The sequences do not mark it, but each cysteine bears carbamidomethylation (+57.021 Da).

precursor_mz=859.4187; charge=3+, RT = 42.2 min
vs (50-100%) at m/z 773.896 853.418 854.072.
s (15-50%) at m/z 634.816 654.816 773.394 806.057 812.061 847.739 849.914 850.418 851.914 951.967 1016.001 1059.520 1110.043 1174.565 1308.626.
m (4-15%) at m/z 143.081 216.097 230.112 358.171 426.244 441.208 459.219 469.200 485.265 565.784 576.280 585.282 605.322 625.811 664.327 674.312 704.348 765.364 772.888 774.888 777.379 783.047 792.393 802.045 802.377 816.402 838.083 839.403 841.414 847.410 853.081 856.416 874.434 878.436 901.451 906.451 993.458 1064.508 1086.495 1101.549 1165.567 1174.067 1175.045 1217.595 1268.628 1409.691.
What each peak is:
prec-18^3: 853.418
y(19)^2: 1059.520
y(20)^2: 1110.043
y(11): 1308.626
y(11)^2: 654.816
y(22)^3: 812.061
b(13)^2: 634.816
y(17)^2: 951.967
y(15)^2: 851.914
b(17)^2 M+1: 850.418
y(21)^2 M+1: 1174.565
b(17)^2: 849.914
y(18)^2: 1016.001
y(16)^2: 901.451
y(22)^2: 1217.595
b(13): 1268.628
b(12)^2: 585.282
y(21)^2: 1174.067
y(21)^3: 783.047
b(5): 459.219
b(9): 874.434
b(13)-18^2: 625.811
y(6): 765.364
b(4): 358.171
b(16)^2: 792.393
b(2): 143.081
y(7): 878.436
y(14)^2: 816.402
internal SQ: 216.097
y(9): 1064.508
y(5): 605.322
b(3): 230.112
y(8): 993.458
y(21)-17^2: 1165.567
b(7): 674.312
b(9)-18: 856.416
b(5)-18: 441.208
b(12)-18^2: 576.280
b(18)^2: 906.451
y(12)^2: 704.348
y(13)^2: 772.888
y(20)-17^2: 1101.549
Sequence: AASQTSQTVASHVPFADLCSTLER
Confidence in the match: 99%
Competing matches: -
Elemental formula: C108H174N32O39S
Calculated monoisotopic mass: 2575.2337 Da
Cleavages seen: 17 of 23
Order not fixed by the main ion series: P14-F15, S20-R24

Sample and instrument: Conditions of this sample: run type: standard. Fragmentation was done with HCD. Material: synthetic peptides.